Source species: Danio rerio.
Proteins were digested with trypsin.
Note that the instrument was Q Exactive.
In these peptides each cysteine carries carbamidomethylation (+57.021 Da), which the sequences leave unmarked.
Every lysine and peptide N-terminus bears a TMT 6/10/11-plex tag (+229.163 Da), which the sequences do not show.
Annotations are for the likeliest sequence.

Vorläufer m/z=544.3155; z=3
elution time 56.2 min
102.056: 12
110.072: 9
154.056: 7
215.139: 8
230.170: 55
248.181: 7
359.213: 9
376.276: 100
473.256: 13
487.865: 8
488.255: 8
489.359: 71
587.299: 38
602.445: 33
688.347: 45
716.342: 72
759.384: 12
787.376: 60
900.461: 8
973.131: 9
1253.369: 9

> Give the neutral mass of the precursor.
Taking the proton mass 1.00728 off the m/z and then multiplying by 3 gives 1629.925 Da.

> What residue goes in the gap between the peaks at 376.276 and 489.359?
Peak-to-peak difference 113.083; matches leucine or isoleucine (L/I), residue mass 113.084.

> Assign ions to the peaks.
E immonium 102.056 | tag ion 230.170 | b1 359.213 | y1 376.276 | b2 473.256 | y2 489.359 | b3 587.299 | y3 602.445 | a4 688.347 | b4 716.342 | a5 759.384 | b5 787.376 | b6 900.461

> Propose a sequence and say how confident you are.
ENNEALELLK
Match probability: 99%

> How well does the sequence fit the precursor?
Error in ppm: -5.9 (calculated m/z 544.3187).